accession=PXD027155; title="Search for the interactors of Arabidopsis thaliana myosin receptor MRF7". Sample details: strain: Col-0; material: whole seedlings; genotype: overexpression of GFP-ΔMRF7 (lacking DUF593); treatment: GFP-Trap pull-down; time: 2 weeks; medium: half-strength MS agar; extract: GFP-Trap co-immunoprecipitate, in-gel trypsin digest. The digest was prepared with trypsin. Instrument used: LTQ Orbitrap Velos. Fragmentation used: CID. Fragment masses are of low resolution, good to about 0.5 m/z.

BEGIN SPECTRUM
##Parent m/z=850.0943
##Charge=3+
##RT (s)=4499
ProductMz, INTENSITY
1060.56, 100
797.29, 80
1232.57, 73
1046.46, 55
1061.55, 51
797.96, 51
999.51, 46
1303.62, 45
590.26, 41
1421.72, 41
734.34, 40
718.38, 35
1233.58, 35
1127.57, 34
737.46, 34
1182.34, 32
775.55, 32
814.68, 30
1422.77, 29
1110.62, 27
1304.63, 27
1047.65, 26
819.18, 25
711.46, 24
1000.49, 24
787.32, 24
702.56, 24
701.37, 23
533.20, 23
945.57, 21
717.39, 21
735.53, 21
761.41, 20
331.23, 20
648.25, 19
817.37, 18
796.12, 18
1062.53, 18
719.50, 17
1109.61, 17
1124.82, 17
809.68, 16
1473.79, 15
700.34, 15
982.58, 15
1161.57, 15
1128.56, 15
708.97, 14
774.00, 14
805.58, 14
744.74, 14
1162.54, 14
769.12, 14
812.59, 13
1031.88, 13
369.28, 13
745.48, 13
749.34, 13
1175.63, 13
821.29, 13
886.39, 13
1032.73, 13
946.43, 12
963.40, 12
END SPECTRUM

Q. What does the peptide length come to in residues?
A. The peptide has 24 residues.

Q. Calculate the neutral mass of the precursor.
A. Mass (neutral) 2547.261 Da, computed as (m/z − 1.00728) × 3.

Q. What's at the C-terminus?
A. Residue: arginine (R).

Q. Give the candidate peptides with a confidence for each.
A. {"GKDGQGEDVIKPYTPTTLDSDVGR": "99%"}

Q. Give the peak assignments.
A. 331.23 y3, 533.20 y5, 648.25 y6, 702.56 y13-H2O++, 711.46 y13++, 761.41 y7, 775.55 y14++, 787.32 b8, 886.39 b9, 945.57 y9-H2O, 946.43 y9-H2O M+1, 963.40 y9, 999.51 b10, 1000.49 b10 M+1, 1031.88 y19++, 1060.56 y10, 1061.55 y10 M+1, 1109.61 b21++ or b11-H2O, 1110.62 b11-NH3, 1124.82 y21++, 1127.57 b11, 1128.56 b11 M+1, 1161.57 y11, 1182.34 y22++, 1421.72 y13, 1422.77 y13 M+1

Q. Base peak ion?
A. Peak m/z 1060.56 -> y10: the last 10 residues (PTTLDSDVGR), charge 1+.

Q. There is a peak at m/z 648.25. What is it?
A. The peak at m/z 648.25 is y6: the last 6 residues (DSDVGR), charge 1+.